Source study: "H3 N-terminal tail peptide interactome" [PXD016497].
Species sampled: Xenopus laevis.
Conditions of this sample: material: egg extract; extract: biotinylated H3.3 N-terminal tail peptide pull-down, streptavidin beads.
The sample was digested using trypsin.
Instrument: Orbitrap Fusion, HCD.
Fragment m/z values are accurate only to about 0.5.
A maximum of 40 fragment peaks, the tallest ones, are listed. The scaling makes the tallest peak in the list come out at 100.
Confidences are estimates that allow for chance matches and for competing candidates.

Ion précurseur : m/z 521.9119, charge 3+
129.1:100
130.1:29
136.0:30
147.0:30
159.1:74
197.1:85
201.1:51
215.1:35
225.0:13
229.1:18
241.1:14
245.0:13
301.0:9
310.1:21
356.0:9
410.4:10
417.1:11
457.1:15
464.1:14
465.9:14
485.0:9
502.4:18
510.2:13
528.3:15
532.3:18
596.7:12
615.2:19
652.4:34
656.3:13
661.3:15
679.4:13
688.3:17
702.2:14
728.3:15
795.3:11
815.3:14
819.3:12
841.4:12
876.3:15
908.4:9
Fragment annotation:
147.0 → y1 +K
310.1 → y2 +Y
457.1 → y3 +F
229.1 → y3 2+
528.3 → y4 +A
656.3 → y5 +K
819.3 → y6 +Y
410.4 → y6 2+
532.3 → y8 2+ +DE
596.7 → y9 2+ +E
661.3 → y10 2+ +E
908.4 → b7
129.1 → y1-H2O
465.9 → y7-H2O 2+
652.4 → y10-H2O 2+
225.0 → b2-H2O
215.1 → a2
136.0 → immonium Y
Ranking:
#1 EIEEDEYKAFYK	0.99
Modified residues: none; Chemical formula: C72H102N14O25; Share of listed intensity explained: 46%; Bonds covered: 9 of 11; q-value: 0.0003; Neutral mass: 1562.714 Da; Stretches of unproven order: E1-I2, D5-E6